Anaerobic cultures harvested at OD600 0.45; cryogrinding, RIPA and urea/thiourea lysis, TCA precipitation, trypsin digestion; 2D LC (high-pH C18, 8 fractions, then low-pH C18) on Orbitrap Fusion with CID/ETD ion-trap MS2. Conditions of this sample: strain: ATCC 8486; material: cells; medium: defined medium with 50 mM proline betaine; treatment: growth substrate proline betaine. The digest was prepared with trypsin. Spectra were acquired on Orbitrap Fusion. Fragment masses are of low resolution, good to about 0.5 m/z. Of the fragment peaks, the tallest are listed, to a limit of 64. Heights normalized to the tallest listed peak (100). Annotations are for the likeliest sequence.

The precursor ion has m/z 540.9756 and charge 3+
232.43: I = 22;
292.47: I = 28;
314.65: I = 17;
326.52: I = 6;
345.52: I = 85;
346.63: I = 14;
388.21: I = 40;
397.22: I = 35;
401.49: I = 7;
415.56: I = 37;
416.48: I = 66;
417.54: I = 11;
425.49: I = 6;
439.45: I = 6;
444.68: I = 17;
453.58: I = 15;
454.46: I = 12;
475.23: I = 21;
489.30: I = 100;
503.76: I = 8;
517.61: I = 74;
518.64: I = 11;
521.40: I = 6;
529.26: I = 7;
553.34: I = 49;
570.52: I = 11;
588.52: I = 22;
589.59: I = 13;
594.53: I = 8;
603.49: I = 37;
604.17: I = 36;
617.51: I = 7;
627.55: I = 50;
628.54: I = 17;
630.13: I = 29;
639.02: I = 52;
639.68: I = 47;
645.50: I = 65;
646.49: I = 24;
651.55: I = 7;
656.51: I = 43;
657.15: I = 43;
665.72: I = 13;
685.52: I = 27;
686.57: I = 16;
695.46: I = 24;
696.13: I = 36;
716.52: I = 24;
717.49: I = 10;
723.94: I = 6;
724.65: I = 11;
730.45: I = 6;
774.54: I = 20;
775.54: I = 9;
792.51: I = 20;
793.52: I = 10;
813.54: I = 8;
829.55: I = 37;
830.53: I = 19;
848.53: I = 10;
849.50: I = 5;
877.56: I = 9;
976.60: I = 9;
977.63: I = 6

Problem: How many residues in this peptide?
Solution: The peptide has 15 residues.

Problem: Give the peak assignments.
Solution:
m/z 232.43: y2 +GR
m/z 345.52: y3 +I
m/z 416.48: y4 +A
m/z 588.52: y6 +AT
m/z 645.50: y7 +G
m/z 792.51: y8 +F
m/z 397.22: y8^2
m/z 453.58: y9^2 +L
m/z 665.72: y13^2
m/z 292.47: b2 +YK
m/z 617.51: b5 +PEV
m/z 716.52: b6 +V
m/z 829.55: b7 +L
m/z 415.56: b7^2
m/z 976.60: b8 +F
m/z 603.49: b11^2 +GAT
m/z 639.02: b12^2 +A
m/z 570.52: y6-H2O
m/z 444.68: y9-H2O^2
m/z 594.53: b11-H2O^2
m/z 630.13: b12-H2O^2
m/z 517.61: y5 or b9^2
m/z 417.54: y4 isotope
m/z 646.49: y7 isotope
m/z 717.49: b6 isotope
m/z 793.52: y8 isotope
m/z 830.53: b7 isotope
m/z 977.63: b8 isotope

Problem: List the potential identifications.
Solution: {"YKPEVVLFGATAIGR": 0.99}

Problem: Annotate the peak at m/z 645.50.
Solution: The m/z 645.50 peak is y7, meaning the last 7 residues (GATAIGR), charge 1+.

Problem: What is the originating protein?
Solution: Electron transfer flavoprotein subunit alpha (B2M23_01170, A0A0U3GD27), residues 93 to 107.